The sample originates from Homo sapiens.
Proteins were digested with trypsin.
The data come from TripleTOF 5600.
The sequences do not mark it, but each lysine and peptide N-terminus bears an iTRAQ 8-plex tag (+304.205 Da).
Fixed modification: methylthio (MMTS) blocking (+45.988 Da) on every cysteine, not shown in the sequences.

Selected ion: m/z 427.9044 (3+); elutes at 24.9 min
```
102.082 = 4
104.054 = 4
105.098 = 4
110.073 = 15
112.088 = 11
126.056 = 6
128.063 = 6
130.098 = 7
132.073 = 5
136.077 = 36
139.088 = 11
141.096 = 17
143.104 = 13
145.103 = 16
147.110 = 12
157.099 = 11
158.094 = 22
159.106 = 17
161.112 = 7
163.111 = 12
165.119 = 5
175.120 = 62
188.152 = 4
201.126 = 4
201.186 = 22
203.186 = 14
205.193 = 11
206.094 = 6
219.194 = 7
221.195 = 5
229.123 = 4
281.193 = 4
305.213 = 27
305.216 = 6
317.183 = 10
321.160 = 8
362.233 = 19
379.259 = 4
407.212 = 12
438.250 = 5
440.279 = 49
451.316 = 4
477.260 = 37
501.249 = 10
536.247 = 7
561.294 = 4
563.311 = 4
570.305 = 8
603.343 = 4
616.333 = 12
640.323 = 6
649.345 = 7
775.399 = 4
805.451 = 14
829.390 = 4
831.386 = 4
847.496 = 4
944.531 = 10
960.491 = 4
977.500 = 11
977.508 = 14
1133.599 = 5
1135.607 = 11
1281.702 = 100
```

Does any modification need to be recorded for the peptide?
None.

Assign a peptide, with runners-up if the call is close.
GRDLETMR, probability 0.90

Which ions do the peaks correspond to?
ion	m/z
imm. M	104.054
imm. R-NH3	112.088
y1-NH3	158.094
y1	175.120
cleaved tag	305.216
b3++	317.183
b1	362.233
y3	407.212
b5++	438.250
y4	536.247
b3-NH3	616.333
y5	649.345
p	1281.702

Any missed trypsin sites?
The chain stayed uncut after R2, which makes 1.

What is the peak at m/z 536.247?
The annotation at m/z 536.247 is y4, which stands for the last 4 residues (ETMR), charge 1+.

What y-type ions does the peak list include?
y1, y3, y4 and y5.

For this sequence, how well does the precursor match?
The deviation from the calculated m/z of 427.9011 is +7.8 ppm.